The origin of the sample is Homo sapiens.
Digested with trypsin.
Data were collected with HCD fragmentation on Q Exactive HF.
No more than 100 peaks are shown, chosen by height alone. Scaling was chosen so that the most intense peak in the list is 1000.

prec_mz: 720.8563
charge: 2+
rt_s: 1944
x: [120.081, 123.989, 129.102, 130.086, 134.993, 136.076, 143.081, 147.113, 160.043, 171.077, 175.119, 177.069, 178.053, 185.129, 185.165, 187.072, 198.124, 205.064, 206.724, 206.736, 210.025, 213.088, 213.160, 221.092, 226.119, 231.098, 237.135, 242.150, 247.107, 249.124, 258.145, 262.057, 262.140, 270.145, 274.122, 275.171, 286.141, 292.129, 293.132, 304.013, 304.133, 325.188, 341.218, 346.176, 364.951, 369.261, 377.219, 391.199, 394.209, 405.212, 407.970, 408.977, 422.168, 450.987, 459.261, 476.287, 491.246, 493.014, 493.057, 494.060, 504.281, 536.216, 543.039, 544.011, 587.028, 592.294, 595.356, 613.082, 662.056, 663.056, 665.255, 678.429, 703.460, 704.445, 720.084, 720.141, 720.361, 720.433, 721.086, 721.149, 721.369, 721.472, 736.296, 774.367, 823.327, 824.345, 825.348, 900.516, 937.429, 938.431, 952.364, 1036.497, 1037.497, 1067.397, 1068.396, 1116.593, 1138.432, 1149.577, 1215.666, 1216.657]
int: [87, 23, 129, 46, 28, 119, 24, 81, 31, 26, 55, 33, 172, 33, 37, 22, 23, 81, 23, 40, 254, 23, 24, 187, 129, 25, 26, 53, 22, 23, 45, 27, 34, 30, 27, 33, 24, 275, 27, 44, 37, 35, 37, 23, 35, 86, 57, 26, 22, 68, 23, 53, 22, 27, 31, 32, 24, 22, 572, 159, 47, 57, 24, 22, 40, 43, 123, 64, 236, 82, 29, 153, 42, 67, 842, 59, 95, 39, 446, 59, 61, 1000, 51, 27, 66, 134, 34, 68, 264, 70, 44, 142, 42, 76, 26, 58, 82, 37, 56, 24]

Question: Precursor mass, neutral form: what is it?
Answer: Computed: 1439.698 Da. Method: (m/z − 1.00728) × 2.

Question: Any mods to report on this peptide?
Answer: No.

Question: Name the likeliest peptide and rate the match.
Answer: YGALVICETSEQK [99%]

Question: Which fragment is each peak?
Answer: 292.13 is b3; 937.43 is y8; 221.09 is b2; 1036.50 is y9; 824.35 is y7; 129.10 is y1-H2O; 136.08 is imm. Y; 147.11 is y1; 938.43 is y8 iso1; 405.21 is b4; 377.22 is a4; 242.15 is int. GAL; 504.28 is b5; 130.09 is y1-NH3; 258.15 is y2-NH3; 592.29 is y5; 1037.50 is y9 iso1; 1149.58 is y10; 341.22 is int. GALV; 825.35 is y7 iso1; 275.17 is y2; 476.29 is a5; 293.13 is b3 iso1; 274.12 is b3-H2O; 491.25 is y4